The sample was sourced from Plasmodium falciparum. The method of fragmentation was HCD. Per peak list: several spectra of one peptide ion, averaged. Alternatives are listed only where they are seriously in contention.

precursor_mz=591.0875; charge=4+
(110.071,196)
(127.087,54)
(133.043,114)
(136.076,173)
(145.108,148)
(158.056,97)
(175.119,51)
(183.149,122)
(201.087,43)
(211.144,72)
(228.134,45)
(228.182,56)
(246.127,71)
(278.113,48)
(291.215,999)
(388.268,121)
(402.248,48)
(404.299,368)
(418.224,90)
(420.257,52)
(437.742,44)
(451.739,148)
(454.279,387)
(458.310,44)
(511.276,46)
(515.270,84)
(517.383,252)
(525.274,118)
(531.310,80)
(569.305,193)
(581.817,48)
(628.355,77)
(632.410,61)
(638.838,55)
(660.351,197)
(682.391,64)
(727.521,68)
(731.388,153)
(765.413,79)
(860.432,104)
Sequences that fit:
- (itraq4)-AANNIHHFINETQPILLK(itraq4) | 99%
Modified residues: an iTRAQ 4-plex tag on the N-terminus and an iTRAQ 4-plex tag on K18; Molecular formula: C102[13C]6H173N29[15N]2O28; Calculated mass: 2360.3208 Da; Backbone bonds with an ion: 11 of 17; Order not shown by the fragments: A1-N4, E11-Q13, P14-I15
Peak assignments: 110.071: Imm-H, 145.108: tag ion, 183.149: int(PI-CO), 211.144: int(PI), 228.134: int(NI), 291.215: y1, 404.299: y2, 451.739: b7^2, 515.270: b4, 517.383: y3, 525.274: b8^2, 581.817: b9^2, 628.355: b5, 638.838: b10^2, 727.521: y5, 765.413: b6